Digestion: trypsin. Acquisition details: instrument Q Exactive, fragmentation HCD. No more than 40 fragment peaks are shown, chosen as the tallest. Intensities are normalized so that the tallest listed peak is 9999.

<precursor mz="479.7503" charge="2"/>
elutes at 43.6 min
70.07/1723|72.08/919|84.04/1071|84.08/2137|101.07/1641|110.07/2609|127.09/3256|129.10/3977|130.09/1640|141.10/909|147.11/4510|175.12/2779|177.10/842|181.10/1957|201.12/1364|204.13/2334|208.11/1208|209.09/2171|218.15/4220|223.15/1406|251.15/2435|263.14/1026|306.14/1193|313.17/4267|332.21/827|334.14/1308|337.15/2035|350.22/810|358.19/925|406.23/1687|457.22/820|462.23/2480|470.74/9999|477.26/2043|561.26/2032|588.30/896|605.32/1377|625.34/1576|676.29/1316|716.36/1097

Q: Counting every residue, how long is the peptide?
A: Number of residues: 9.

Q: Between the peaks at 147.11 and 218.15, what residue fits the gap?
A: The spacing comes out at 71.04. That corresponds to alanine (A), residue mass 71.04.

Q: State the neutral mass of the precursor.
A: Neutral mass: 957.486 Da; formula: (m/z − 1.00728) × 2.

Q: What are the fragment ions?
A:
147.11  y1
218.15  y2
406.23  y4
477.26  y5
605.32  y6
129.10  y1-H2O
130.09  y1-NH3
201.12  y2-NH3
588.30  y6-NH3
716.36  y7-NH3
358.19  y7-H2O++
208.11  b2-H2O
209.09  b2-NH3
337.15  b3-NH3
101.07  a1
470.74  p-H2O++
70.07  P immonium
84.04  Q-NH3 immonium
84.08  K-NH3 immonium

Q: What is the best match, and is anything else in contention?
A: QPQQASTAK - 99%

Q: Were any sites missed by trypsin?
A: No.

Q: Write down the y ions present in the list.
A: y1, y2, y4, y5 and y6.